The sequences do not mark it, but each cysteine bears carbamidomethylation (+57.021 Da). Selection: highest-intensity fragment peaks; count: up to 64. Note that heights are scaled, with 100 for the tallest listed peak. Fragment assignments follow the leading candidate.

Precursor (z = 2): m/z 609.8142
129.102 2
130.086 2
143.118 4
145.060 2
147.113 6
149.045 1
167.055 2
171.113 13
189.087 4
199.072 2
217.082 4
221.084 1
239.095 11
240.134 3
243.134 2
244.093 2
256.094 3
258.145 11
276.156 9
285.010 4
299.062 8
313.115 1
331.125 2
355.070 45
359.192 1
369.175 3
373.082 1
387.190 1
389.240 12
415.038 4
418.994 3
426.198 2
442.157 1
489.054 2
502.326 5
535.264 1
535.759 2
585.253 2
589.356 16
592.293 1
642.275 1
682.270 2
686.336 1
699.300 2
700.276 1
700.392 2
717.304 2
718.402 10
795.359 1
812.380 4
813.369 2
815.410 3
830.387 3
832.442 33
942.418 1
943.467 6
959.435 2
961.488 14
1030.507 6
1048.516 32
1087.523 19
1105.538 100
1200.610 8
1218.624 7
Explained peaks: 129.102 y1-H2O, 130.086 y1-NH3, 143.118 a2, 145.060 GS internal, 147.113 y1, 171.113 b2, 189.087 SE-CO internal, 199.072 SE-H2O internal, 217.082 SE internal, 240.134 b3-H2O, 243.134 LE internal, 244.093 EN internal, 258.145 b3, 276.156 y2, 313.115 SEN-H2O internal, 331.125 SEN internal, 359.192 a4, 369.175 b4-H2O, 387.190 b4, 389.240 y3, 502.326 y4, 589.356 y5, 699.300 b7-H2O, 700.276 b7-NH3, 700.392 y6-H2O, 717.304 b7, 718.402 y6, 812.380 b8-H2O, 813.369 b8-NH3, 815.410 y7-NH3, 830.387 b8, 832.442 y7, 943.467 b9, 961.488 y8, 1030.507 y9-H2O, 1048.516 y9, 1087.523 y10-H2O, 1105.538 y10, 1218.624 precursor
Sequence: IGSENESLLEK
Conf.: almost certain, 99%
Modified residues: none
Molecular formula: C51H87N13O21
Error: -0.1 ppm
Share of listed intensity explained: 76%
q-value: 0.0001
From protein: Protein lava lamp-like (LOC113508037, A0A7E5X0V2)
Order not shown by the fragments: none

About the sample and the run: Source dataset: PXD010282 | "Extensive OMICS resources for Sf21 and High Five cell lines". Species listed for the study: Spodoptera frugiperda and Trichoplusia ni. Experimental condition: strain: High Five; material: cells; extract: tryptic peptides, high pH reversed-phase prefractionated; method: MaxQuant Andromeda peak list, HCD FTMS. The digestion used trypsin. Processing: isotope clusters collapsed and converted to charge 1; other peaks left as measured.